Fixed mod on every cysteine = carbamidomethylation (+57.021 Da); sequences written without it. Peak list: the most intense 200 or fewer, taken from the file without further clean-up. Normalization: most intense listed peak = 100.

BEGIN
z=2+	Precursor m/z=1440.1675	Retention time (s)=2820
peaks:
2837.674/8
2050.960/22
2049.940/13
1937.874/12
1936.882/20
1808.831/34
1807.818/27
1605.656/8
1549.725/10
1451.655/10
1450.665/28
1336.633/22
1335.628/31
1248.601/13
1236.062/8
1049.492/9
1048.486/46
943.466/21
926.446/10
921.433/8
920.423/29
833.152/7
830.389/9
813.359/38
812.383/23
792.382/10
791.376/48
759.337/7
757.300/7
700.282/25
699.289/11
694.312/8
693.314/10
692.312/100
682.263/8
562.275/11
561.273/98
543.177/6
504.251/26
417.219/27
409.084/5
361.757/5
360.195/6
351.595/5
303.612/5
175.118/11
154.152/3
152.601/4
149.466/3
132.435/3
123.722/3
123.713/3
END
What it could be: {"ATANTEEIIEGNSVDSSIQQ[+0.9840]VMGSGGQR": 0.98}
Mods: deamidation on Q20; Mass error: -1.6 ppm; Share of listed intensity explained: 88%; Backbone bonds with an ion: 16 of 27; Source protein: GA-binding protein subunit beta-2 (GABPB2, Q8TAK5); Observed mass: 2878.320 Da; Order not fixed by the main ion series: A1-I8, G11-S13, S17-I18, G26-Q27
Fragment annotation: 692.312 y7, 561.273 y6, 791.376 y8, 1048.486 y10, 813.359 b8-NH3, 1808.831 y18+i, 1335.628 y13, 920.423 y9, 1450.665 y14, 1807.818 y18, 417.219 y4, 504.251 y5, 700.282 b7-NH3, 812.383 b8-H2O, 1336.633 y13+i, 2050.960 y20+i, 943.466 b9, 1936.882 y19, 2049.940 y20, 1248.601 y12, 1937.874 y19+i, 562.275 y6+i, 175.118 y1, 699.289 b7-H2O, 693.314 y7+i, 1549.725 y15, 792.382 y8+i, 926.446 b9-NH3, 1049.492 y10+i, 830.389 b8, 694.312 y7+2i, 921.433 y9+i, 360.195 y3

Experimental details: The sample was sourced from Homo sapiens. The proteins had been digested by trypsin. Fragmented by HCD.